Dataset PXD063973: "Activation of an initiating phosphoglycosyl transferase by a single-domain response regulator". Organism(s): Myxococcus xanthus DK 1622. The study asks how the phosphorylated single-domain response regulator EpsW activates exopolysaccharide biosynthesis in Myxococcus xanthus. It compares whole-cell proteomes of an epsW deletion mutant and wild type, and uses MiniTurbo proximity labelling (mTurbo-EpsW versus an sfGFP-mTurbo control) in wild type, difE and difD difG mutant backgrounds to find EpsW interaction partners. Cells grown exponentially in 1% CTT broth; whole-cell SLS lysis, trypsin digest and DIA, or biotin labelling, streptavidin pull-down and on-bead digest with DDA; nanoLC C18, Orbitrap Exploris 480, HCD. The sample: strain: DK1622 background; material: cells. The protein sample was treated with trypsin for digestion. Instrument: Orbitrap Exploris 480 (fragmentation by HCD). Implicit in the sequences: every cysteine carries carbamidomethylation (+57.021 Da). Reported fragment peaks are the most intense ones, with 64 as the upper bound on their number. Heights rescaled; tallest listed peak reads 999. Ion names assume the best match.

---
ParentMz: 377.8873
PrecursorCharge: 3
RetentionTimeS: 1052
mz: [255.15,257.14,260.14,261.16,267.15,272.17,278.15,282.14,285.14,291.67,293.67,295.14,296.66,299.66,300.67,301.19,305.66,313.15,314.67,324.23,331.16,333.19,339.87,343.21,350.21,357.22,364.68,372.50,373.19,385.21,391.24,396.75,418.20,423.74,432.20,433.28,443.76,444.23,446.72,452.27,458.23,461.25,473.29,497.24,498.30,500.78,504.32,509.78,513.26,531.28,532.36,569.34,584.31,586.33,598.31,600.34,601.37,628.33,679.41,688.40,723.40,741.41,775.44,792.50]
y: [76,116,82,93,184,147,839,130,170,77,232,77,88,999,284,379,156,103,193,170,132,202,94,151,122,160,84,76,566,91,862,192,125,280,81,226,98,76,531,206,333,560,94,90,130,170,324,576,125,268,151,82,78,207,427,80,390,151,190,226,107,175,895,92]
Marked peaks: 278.15 [y2 +MK], 391.24 [y3 +L], 504.32 [y4 +L], 601.37 [y5 +P], 301.19 [y5^2], 688.40 [y6 +S], 775.44 [y7 +S], 452.27 [y8^2 +K], 509.78 [y9^2 +D], 357.22 [b3 +IDK], 531.28 [b5 +SS], 628.33 [b6 +P], 314.67 [b6^2], 741.41 [b7 +L], 260.14 [y2-18], 443.76 [y8-17^2], 500.78 [y9-18^2], 513.26 [b5-18], 257.14 [b5-18^2], 305.66 [b6-18^2], 723.40 [b7-18], 313.15 [DKS-18 internal], 324.23 [PLL internal], 331.16 [DKS internal], 385.21 [SSPL internal], 418.20 [DKSS internal]
Putative peptide: IDKSSPLLMK (0.99)
PTMs: none
Chemical formula: C50H90N12O15S
Calculated mass: 1130.6369 Da
Mass error: +2.8 ppm
Explained intensity: 48%
From protein: Protein ImpD (MXAN_4809, Q1D303)
Organism: Myxococcus xanthus
Measured neutral mass: 1130.640 Da
Residues whose order the peaks leave open: M9-K10